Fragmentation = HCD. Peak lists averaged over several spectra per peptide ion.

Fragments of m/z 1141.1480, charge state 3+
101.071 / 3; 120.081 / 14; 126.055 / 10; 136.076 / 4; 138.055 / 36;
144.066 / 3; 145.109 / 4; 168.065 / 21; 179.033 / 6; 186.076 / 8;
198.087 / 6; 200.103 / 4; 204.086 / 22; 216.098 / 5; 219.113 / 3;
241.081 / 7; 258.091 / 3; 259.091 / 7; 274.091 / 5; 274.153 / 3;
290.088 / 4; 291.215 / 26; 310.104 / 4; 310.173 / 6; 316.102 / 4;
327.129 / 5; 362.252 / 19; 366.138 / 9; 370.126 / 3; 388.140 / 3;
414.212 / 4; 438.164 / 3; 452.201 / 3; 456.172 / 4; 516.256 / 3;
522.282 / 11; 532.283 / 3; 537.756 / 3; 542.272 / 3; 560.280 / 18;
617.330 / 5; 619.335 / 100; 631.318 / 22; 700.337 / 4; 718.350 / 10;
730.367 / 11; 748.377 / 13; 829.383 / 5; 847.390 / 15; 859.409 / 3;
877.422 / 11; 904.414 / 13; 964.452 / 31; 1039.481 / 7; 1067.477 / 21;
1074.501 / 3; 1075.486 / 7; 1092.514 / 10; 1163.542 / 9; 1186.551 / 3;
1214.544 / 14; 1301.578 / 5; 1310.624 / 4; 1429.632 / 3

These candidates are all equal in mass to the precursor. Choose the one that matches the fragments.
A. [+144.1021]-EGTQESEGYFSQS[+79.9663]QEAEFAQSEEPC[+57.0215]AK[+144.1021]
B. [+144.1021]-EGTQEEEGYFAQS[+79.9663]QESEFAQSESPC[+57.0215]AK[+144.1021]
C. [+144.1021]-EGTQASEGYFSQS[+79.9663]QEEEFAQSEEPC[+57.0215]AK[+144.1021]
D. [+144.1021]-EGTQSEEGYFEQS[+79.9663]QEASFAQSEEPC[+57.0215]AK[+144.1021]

C = [+144.1021]-EGTQASEGYFSQS[+79.9663]QEEEFAQSEEPC[+57.0215]AK[+144.1021]. Series b and y, matched ions: 14 for A, 7 for B, 21 for C and 14 for D.

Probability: 0.98
Fragment annotation:
101.07,Imm-Q
120.08,Imm-F
136.08,Imm-Y
145.11,whole tag
198.09,SQ-H2O internal
200.10,QA internal
216.10,SQ internal
219.11,FA internal
241.08,EE-H2O internal
258.09,PC[+57.0215] internal
259.09,EE internal
274.15,b1
291.22,y1
310.17,y4++
362.25,y2
370.13,EEE-H2O internal
388.14,EEE internal
414.21,b3-H2O
522.28,y3
532.28,a4
537.76,y8-H2O++
542.27,b4-H2O
560.28,b4
619.34,y4
631.32,b5
700.34,b6-H2O
718.35,b6
730.37,y5-H2O
748.38,y5
829.38,b7-H2O
847.39,b7
859.41,y6-H2O
877.42,y6
904.41,b8
964.45,y7
1039.48,a9
1067.48,b9
1074.50,y8-H2O
1075.49,y8-NH3
1092.51,y8
1163.54,y9
1186.55,a10
1214.54,b10
1301.58,b11
1310.62,y10
1429.63,b12